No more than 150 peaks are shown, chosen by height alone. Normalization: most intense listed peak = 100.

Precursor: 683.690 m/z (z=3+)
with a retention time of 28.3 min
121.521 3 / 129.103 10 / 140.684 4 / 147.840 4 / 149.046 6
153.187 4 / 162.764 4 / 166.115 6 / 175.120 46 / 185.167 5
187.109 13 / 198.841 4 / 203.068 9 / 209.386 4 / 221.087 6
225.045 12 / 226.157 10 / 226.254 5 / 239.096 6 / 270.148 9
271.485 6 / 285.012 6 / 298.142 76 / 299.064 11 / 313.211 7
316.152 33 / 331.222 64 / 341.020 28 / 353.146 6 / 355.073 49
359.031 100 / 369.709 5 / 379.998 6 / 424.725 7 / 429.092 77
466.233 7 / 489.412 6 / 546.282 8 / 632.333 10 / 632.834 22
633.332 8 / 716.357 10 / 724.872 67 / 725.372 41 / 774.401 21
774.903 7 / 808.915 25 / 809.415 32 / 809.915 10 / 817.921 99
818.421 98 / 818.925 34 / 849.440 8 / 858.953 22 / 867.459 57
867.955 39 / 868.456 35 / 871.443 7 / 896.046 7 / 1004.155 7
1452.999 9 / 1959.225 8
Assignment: DSIVSVGQPKGDEYKDRR, high, 90%
Calculated mass: 2048.0287 Da; Share of listed intensity explained: 65%; Cleavages seen: 8 of 17; Source protein: Synaptic vesicle glycoprotein 2C (SV2C, Q496J9); Location: 104-121; Protein's organism: Homo sapiens; Neutral mass: 2048.048 Da; Residues whose order the peaks leave open: D1-S2, G7-Q8, P9-D16
Ion assignments:
- 166.115: y2++
- 175.120: y1+
- 187.109: VS internal
- 203.068: b2+
- 226.157: PK internal
- 298.142: b3-H2O+
- 313.211: y2-H2O+
- 316.152: b3+
- 331.222: y2+
- 424.725: y6-H2O++
- 632.333: y10++
- 716.357: y12-NH3++
- 724.872: y12++
- 725.372: y12++ M+1
- 774.401: y13++
- 774.903: y13++ M+1
- 808.915: y14-H2O++
- 809.415: y14-NH3++
- 809.915: y14-NH3++ M+1
- 817.921: y14++
- 818.421: y14++ M+1
- 818.925: y14++ M+2
- 849.440: y6-NH3+
- 858.953: y15-NH3++
- 867.459: y15++
- 867.955: y15++ M+1
- 868.456: y15++ M+2

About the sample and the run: The sample was sourced from Homo sapiens. The proteins underwent trypsin digestion. Method used for fragmentation: HCD.